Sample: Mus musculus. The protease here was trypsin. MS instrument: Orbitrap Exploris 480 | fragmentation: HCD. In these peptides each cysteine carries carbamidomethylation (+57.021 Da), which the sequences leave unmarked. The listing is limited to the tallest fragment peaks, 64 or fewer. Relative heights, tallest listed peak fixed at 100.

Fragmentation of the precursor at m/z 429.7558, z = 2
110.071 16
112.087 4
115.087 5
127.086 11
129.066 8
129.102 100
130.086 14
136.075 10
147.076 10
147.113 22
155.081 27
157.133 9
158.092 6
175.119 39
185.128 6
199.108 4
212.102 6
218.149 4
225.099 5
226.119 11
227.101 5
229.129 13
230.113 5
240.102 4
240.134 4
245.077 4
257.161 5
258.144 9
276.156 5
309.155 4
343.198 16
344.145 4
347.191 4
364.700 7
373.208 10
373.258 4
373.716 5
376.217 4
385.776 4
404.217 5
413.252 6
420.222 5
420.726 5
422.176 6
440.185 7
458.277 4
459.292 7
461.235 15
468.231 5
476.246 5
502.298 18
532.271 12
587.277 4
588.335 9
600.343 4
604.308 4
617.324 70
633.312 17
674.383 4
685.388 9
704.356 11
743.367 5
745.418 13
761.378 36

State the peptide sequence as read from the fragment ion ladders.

Precursor (2+) at m/z 429.7558: neutral mass 857.497 Da.

y series (read from the C-terminus; start 19.018, water plus a proton):
y1 175.119: +156.101 = R
y3 373.258: +198.139 = possibly V + V
y4 502.298: +129.040 = E
y5 617.324: +115.026 = D
y6 745.418: +128.094 = K
From the last y ion to the intact peptide (MH+): 113.09 = L/I

What the steps support is LKDE[gap 198.139]R; they leave the rest open. Read L as L or I.

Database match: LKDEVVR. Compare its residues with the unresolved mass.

VV weighs 198.137, for the gap of 198.139.
Total: 857.497 Da calculated, 857.497 Da from the precursor.

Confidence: 99%
Marked peaks: y5 617.324; y1 175.119; y4 502.298; y6 745.418; y6-NH3^2 364.700; y1-NH3 158.092; y2-NH3 257.161; y3 373.258; R-NH3 immonium 112.087; internal-DEV 344.145